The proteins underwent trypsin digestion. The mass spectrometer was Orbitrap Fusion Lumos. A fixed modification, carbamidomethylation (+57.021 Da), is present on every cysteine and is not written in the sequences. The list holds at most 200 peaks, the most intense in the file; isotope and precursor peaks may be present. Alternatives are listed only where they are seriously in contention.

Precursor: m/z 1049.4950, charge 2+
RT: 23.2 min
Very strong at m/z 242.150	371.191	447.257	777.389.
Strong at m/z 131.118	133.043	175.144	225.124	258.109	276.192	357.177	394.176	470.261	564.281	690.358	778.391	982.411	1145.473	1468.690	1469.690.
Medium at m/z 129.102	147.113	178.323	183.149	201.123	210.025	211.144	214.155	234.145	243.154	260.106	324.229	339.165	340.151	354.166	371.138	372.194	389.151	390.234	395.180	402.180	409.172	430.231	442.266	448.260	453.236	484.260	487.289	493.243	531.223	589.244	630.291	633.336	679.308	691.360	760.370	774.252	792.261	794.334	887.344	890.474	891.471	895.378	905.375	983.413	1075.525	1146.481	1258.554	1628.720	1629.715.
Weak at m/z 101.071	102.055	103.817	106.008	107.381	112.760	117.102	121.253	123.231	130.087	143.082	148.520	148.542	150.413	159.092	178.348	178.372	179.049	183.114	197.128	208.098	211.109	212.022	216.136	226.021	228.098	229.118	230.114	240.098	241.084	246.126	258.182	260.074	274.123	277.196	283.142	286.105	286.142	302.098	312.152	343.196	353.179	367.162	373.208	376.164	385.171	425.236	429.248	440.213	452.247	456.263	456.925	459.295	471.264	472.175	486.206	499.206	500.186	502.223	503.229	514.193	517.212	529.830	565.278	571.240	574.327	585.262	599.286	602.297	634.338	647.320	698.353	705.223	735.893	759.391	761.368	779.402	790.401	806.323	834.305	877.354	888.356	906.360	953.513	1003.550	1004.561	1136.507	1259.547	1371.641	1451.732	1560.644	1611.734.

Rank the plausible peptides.
LQEVCPLLYSTDDAVCSK, high

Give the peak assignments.
b2: 242.150
b3: 371.191
y3: 394.176
y13: 1468.690
y10: 1145.473
b4: 470.261
y9: 982.411
b2-NH3: 225.124
internal QEV: 357.177
imm. C(cam): 133.043
internal QE: 258.109
y13 iso1: 1469.690
y5: 564.281
y14: 1628.720
y6: 679.308
y11: 1258.554
y4: 493.243
internal CPLL: 484.260
a4: 442.266
internal PLL: 324.229
internal PL: 211.144
b3 iso1: 372.194
internal EVC: 389.151
internal PLLY: 487.289
b3-NH3: 354.166
y2: 234.145
y9 iso1: 983.413
y10 iso1: 1146.481
y7: 794.334
internal VC: 260.106
y8: 895.378
y14 iso1: 1629.715
internal QEV-H2O: 339.165
internal EVC-H2O: 371.138
internal PL-CO: 183.149
a2: 214.155
internal EV-CO: 201.123
b4-NH3: 453.236
b2 iso1: 243.154
y3 iso1: 395.180
b5: 630.291
y1-H2O: 129.102
y1: 147.113
imm. Q: 101.071
y12: 1371.641
y3-H2O: 376.164
internal EV-H2O: 211.109
y11 iso1: 1259.547
b4 iso1: 471.264
a5: 602.297
y1-NH3: 130.087
b8: 953.513
b4-H2O: 452.247
internal EV: 229.118
internal QE-CO: 230.114
internal QE-H2O: 240.098
y2-H2O: 216.136
internal DDA: 302.098
a3: 343.196
internal PLLYS: 574.327
b3-H2O: 353.179
imm. E: 102.055

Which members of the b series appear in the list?
b2, b3, b4, b5 and b8.

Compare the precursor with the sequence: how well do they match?
That is an error of -0.2 ppm, since the calculated m/z is 1049.4952.